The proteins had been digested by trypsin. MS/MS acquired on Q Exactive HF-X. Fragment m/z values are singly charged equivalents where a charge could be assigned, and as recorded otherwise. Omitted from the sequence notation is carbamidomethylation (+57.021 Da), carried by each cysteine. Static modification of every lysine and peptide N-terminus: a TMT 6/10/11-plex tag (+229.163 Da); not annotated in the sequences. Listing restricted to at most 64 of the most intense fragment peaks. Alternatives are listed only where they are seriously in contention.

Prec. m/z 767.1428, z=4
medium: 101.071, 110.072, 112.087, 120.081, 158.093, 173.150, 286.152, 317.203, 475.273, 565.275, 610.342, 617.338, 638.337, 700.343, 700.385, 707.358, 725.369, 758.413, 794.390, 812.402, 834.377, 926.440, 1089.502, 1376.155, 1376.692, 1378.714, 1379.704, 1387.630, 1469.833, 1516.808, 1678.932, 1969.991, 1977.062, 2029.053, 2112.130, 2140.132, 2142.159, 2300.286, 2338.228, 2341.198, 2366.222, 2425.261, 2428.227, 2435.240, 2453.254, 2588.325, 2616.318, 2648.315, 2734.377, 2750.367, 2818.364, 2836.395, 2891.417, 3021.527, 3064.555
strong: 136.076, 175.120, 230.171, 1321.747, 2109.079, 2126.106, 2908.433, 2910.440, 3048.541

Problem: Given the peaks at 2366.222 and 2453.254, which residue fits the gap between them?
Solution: Gap 87.032: serine (S), residue mass 87.032.

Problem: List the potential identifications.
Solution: STGYSSQPGAKRPSNYPESYFQR - 99%

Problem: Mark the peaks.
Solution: 101.071 [Q immonium]; 112.087 [R-NH3 immonium]; 120.081 [F immonium]; 136.076 [Y immonium]; 158.093 [y1-NH3]; 175.120 [y1]; 230.171 [intact tag]; 286.152 [y2-NH3]; 317.203 [b1]; 475.273 [b3]; 610.342 [a4]; 638.337 [b4]; 700.343 [y5]; 707.358 [b5-H2O]; 725.369 [b5]; 794.390 [b6-H2O]; 812.402 [b6]; 926.440 [y7]; 1089.502 [y8]; 1387.630 [y11]; 1678.932 [b12]; 1977.062 [b15]; 2029.053 [y15]; 2109.079 [y16-NH3]; 2112.130 [a16]; 2126.106 [y16]; 2140.132 [b16]; 2338.228 [a18]; 2341.198 [y18]; 2366.222 [b18]; 2425.261 [a19]; 2428.227 [y19]; 2435.240 [b19-H2O]; 2453.254 [b19]; 2588.325 [a20]; 2616.318 [b20]; 2648.315 [y21]